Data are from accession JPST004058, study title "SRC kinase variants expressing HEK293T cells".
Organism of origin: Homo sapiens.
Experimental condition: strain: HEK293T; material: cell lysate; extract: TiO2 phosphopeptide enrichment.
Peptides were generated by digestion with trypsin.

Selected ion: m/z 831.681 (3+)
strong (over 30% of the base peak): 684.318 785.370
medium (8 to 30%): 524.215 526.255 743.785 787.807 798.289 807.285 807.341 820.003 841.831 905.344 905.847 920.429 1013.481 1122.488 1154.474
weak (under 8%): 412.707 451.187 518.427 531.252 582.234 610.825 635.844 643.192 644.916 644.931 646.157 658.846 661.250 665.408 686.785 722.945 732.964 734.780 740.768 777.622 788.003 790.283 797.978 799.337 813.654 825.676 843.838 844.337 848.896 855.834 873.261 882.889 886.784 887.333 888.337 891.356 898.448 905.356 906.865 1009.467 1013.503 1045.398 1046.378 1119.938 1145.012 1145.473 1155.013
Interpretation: DAEAHPWLSDY[Phospho]DDLTSATYDK
Estimated probability: 0.99
Theoretical neutral mass: 2492.0057 Da
Bonds covered: 10 of 20
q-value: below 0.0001
Source protein: Peroxisomal targeting signal 1 receptor (PEX5, P50542)
Position in protein: 302-322
Organism: Homo sapiens
Observed mass: 2492.021 Da
Order not fixed by the main ion series: D1-H5, P6-W7, Y11-D12, S16-A17, T18-K21
Interpreted peaks:
m/z 526.255: y4
m/z 684.318: y6 +SA
m/z 785.370: y7 +T
m/z 898.448: y8 +L
m/z 1013.481: y9 +D
m/z 743.785: y12^2+ +DY[Phospho]D
m/z 843.838: y14^2+ +LS
m/z 524.215: b5
m/z 807.341: b7 +PW
m/z 920.429: b8 +L
m/z 1122.488: b10 +SD
m/z 740.768: b12^2+ +Y[Phospho]D
m/z 798.289: b13^2+ +D
m/z 905.356: b15^2+ +LT
m/z 734.780: y12-H2O^2+
m/z 1145.473: y19-NH3^2+
m/z 825.676: precursor-H2O^3+
m/z 451.187: ATYD internal
m/z 844.337: y14^2+ isotope